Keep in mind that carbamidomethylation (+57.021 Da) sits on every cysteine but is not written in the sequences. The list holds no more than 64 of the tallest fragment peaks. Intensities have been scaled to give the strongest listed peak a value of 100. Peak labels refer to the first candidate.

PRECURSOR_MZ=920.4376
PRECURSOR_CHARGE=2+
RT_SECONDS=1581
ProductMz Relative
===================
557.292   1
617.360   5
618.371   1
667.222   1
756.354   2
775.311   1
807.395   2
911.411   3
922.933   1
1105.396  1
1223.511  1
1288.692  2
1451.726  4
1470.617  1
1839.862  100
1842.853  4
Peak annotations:
617.360  y6
1288.692  y13
1451.726  y14 +Y
667.222  b6
1223.511  b12
911.411  p-H2O++
1839.862  p
Shortlist:
* DGSEYN(+0.98)GGTILDPTSGKK	60%
* another sequence or form	40%

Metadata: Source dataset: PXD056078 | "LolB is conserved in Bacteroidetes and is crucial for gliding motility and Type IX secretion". The sample was taken from Flavobacterium johnsoniae. The protease here was trypsin. Acquisition instrument: timsTOF Pro.